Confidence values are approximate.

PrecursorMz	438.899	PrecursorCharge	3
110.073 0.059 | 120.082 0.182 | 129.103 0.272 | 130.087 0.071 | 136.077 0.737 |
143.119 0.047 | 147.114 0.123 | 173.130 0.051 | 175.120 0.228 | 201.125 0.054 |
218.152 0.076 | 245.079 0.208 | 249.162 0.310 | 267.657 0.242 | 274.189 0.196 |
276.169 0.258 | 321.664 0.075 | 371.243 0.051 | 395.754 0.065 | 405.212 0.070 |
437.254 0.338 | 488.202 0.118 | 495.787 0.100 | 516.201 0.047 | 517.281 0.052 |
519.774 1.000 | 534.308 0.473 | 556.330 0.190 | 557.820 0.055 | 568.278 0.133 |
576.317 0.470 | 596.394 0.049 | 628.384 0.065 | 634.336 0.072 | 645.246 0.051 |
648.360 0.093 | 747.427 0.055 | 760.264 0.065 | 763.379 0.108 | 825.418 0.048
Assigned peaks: y1 at 175.120, y2 at 276.169, y3 at 405.212, y4 at 568.278, y7 at 825.418, y9++ at 519.774, y10++ at 576.317, b6 at 634.336, b7 at 747.427, a2 at 249.162, Y immonium at 136.077
Proposed sequence: YIGRSGIYETR
Confidence in the match: very strong
Modified residues: none | Chemical formula: C58H91N17O18 | Backbone bonds with an ion: 8 of 10 | From protein: AP-2 complex subunit mu (AP2M1, Q96CW1) | Taxon: Homo sapiens | Measured neutral mass: 1313.675 Da | Order taken from the database: G3-R4, S5-G6

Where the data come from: The analysed material came from Homo sapiens. Digestion of the proteins employed trypsin. Tandem mass spectra were obtained by HCD.